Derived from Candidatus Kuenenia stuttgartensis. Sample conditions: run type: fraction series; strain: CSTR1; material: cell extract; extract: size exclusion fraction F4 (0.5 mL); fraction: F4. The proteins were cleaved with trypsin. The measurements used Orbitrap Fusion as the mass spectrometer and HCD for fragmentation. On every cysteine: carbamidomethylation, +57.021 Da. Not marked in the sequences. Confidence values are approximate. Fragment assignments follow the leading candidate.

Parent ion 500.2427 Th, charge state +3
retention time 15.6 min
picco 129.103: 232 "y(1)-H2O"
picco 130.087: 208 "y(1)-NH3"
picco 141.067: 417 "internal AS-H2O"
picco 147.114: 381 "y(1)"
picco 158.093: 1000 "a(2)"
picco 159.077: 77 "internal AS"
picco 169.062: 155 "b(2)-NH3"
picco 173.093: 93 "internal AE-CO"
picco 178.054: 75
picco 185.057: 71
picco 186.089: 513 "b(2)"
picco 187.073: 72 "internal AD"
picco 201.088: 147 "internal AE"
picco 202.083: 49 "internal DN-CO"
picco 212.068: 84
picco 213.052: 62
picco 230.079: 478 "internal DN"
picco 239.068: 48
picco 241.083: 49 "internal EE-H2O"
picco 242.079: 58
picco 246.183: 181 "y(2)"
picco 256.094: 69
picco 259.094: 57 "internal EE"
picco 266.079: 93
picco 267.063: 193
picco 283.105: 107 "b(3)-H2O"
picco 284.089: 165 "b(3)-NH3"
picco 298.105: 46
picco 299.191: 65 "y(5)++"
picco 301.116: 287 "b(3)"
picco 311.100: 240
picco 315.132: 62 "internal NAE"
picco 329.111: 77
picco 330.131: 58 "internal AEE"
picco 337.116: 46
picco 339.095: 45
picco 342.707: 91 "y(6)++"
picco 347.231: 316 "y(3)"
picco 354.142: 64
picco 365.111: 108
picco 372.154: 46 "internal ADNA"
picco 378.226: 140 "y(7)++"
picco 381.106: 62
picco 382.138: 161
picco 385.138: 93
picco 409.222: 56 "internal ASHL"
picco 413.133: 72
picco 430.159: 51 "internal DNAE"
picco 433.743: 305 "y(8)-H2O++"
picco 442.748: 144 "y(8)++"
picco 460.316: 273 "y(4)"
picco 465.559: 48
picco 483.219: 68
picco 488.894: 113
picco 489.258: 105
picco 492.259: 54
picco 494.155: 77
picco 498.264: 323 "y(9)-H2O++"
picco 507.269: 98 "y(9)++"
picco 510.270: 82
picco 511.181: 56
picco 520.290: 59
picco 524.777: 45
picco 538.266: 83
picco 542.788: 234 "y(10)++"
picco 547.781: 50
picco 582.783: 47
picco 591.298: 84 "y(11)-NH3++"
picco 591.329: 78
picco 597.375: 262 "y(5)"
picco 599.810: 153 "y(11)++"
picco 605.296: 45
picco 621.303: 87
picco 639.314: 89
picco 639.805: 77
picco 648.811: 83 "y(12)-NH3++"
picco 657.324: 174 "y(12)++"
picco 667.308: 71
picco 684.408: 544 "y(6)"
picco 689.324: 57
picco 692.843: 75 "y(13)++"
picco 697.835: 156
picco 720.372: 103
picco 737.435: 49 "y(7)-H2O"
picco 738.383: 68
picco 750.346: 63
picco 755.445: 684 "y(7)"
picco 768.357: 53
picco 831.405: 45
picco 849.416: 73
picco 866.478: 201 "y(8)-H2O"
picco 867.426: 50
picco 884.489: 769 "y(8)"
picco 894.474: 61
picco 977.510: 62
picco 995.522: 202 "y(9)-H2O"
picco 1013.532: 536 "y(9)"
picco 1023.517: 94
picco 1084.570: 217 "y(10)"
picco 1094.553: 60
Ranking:
#1 NADNAEEASHLTVK	0.99
PTMs: none
Formula: C61H99N19O25
Theoretical neutral mass: 1497.7059 Da
Error: +0.2 ppm
Share of listed intensity explained: 73%
Source protein: Methyl-accepting chemotaxis protein-like protein (mcp, Q1PXN8)
Residues: 315-328
Protein's organism: Kuenenia stuttgartiensis
Residues the ladder does not order: none